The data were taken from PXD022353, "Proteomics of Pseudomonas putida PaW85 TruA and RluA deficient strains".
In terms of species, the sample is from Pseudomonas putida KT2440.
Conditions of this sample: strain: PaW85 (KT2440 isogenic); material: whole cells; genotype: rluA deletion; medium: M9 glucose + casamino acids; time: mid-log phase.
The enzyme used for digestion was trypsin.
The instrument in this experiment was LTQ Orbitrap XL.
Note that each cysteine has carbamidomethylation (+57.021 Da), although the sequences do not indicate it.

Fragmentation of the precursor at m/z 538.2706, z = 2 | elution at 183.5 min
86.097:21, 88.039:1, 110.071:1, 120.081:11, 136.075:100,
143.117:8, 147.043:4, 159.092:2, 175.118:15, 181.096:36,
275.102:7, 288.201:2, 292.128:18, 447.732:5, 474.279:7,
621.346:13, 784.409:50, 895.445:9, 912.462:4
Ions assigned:
- y1 +R, 175.118
- y2 +L, 288.201
- y3 +W, 474.279
- y4 +F, 621.346
- y5 +Y, 784.409
- y6 +Q, 912.462
- b2 +YQ, 292.128
- y6-17, 895.445
- b2-17, 275.102
- L/I immonium, 86.097
- F immonium, 120.081
- Y immonium, 136.075
- W immonium, 159.092
Match: YQYFWLR - 99%
PTMs: none | Elemental formula: C55H70N12O11 | Matched intensity: 83% | Bonds covered: 6 of 6 | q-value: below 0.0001 | Source protein: N-succinylglutamate 5-semialdehyde dehydrogenase (astD, Q88EI4) | Species: Pseudomonas putida | Observed mass: 1074.527 Da | Residues whose order the peaks leave open: none